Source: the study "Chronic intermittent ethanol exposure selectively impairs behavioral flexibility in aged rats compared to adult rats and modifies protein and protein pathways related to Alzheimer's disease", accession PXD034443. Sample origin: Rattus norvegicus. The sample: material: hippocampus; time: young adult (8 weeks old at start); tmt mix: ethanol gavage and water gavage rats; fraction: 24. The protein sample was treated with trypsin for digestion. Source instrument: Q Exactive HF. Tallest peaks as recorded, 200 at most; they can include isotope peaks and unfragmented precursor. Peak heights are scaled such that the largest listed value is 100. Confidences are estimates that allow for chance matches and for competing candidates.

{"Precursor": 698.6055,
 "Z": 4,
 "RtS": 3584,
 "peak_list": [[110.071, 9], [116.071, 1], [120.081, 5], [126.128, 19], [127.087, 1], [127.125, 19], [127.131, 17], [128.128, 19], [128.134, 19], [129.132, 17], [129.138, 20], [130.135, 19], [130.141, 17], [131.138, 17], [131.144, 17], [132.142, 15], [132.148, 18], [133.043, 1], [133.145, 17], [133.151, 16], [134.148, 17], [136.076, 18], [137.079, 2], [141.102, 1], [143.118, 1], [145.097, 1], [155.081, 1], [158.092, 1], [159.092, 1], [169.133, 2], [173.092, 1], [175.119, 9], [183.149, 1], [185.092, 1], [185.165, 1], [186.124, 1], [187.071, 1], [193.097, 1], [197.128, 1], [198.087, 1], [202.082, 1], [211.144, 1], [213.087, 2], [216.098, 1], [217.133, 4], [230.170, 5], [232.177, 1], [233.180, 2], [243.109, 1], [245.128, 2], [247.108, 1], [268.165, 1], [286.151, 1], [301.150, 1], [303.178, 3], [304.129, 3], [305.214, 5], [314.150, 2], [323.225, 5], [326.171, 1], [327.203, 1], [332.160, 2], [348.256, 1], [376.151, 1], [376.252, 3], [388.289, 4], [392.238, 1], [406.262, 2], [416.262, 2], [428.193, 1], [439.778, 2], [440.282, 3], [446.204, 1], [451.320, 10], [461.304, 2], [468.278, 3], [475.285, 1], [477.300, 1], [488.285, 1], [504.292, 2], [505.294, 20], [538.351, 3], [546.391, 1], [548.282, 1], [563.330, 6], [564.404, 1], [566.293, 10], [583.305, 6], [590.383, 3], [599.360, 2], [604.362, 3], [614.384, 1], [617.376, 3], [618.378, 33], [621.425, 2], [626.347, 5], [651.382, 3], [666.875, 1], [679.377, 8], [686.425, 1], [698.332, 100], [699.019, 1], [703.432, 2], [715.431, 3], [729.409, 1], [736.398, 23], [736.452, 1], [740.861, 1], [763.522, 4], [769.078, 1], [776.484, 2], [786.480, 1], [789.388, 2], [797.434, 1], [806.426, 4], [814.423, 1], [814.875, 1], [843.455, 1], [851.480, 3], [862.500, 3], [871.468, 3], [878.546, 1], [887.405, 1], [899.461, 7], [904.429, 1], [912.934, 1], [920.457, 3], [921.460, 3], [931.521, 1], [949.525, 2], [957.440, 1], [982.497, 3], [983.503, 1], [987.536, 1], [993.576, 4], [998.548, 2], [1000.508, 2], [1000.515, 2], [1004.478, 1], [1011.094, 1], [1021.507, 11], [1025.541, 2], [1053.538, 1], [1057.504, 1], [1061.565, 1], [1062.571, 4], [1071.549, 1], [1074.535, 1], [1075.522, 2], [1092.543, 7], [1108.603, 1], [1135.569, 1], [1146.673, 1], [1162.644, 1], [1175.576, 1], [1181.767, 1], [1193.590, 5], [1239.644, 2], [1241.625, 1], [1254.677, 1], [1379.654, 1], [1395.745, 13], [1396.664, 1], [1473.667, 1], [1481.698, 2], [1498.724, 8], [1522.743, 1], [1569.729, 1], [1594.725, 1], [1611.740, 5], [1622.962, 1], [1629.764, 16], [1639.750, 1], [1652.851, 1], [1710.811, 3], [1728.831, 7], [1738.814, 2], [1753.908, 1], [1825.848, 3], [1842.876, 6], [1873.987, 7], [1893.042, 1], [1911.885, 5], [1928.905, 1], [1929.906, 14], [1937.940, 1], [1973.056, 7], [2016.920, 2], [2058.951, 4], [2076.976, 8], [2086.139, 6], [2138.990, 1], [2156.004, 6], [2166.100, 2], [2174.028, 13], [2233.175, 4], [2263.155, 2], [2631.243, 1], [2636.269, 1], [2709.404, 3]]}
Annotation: y1 at 175.12, y3 at 763.52, y4 at 878.55, y4++ at 439.78, y5 at 993.58, y6 at 1108.60, y9 at 1498.72, y10 at 1629.76, y11 at 1728.83, y12 at 1842.88, y13 at 1929.91, y14 at 2076.98, y15 at 2174.03, b1 at 376.25, b2 at 505.29, b3 at 618.38, b4 at 715.43, b5 at 862.50, b6 at 949.53, b8 at 1162.64, y1-NH3 at 158.09, y5-H2O++ at 488.29, y8-H2O at 1379.65, y9-NH3 at 1481.70, y9-H2O++ at 740.86, y10-H2O at 1611.74, y11-H2O at 1710.81, y12-NH3 at 1825.85, y12-H2O++ at 912.93, y13-H2O at 1911.89, y14-H2O at 2058.95, y15-H2O at 2156.00, b6-H2O at 931.52, a1 at 348.26, a2 at 477.30, a3 at 590.38, internal SNV at 301.15, internal PFS-H2O at 314.15, internal PFS at 332.16, internal PFSN at 446.20, imm(F) at 120.08, imm(C(cam)) at 133.04, tag ion at 305.21, reporter ion at 126.13, reporter ion at 127.13, reporter ion at 127.13, reporter ion at 128.13, reporter ion at 128.13, reporter ion at 129.13, reporter ion at 129.14, reporter ion at 130.14, reporter ion at 130.14, reporter ion at 131.14, reporter ion at 131.14, reporter ion at 132.14, reporter ion at 132.15, reporter ion at 133.15, reporter ion at 133.15, reporter ion at 134.15
Top hit: [+304.2071]-AEIPFSNVMTC[+57.0215]EDDDK[+304.2071]RR - 99%
Chemical formula: C105[13C]14H193N29[15N]4O39S2; Mass error: +0.1 ppm; Bonds covered: 14 of 17; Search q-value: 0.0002; Taxon: Rattus norvegicus